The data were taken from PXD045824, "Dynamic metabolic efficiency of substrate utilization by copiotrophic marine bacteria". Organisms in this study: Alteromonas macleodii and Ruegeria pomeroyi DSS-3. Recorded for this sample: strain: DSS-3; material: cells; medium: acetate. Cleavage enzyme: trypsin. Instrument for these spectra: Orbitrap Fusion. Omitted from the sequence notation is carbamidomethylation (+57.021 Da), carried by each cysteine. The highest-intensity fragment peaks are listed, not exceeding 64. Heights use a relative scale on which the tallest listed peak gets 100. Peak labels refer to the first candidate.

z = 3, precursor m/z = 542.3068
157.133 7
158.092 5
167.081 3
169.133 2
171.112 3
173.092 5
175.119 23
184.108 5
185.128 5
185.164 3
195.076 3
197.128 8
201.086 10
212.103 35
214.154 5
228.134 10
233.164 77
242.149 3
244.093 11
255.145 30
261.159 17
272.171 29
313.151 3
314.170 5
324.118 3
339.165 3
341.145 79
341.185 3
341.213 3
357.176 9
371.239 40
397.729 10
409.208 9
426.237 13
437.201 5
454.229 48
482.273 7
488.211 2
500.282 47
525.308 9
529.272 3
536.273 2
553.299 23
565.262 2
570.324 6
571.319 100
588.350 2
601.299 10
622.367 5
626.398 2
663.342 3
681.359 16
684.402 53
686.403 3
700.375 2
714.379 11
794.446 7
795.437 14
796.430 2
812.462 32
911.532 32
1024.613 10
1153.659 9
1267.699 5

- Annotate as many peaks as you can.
  175.12  y1 +R
272.17  y2 +P
371.24  y3 +V
500.28  y4 +E
571.32  y5 +A
684.40  y6 +I
812.46  y7 +Q
911.53  y8 +V
1024.61  y9 +I
1153.66  y10 +E
1267.70  y11 +N
261.16  b2 +FI
601.30  b5 +PNE
714.38  b6 +I
158.09  y1-NH3
255.15  y2-NH3
482.27  y4-H2O
794.45  y7-H2O
397.73  y7-H2O^2
795.44  b7-H2O
796.43  b7-NH3
233.16  a2
157.13  IA-CO internal
169.13  VP-CO internal
173.09  AE-CO internal
184.11  PN-CO internal
185.13  IA internal
197.13  VP internal
201.09  AE internal
212.10  PN internal
214.15  QI-CO internal
228.13  VQ internal
242.15  QI internal
244.09  NE internal
314.17  IAE internal
339.17  NEI-H2O internal
341.15  PNE internal
357.18  NEI internal
454.23  IPNE internal
553.30  PNEIV internal
681.36  PNEIVQ internal

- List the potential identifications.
  FIPNEIVQIAEVPR (confidence 99%)

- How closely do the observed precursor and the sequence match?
  theoretical_mz=542.3068; error=+0.1 ppm.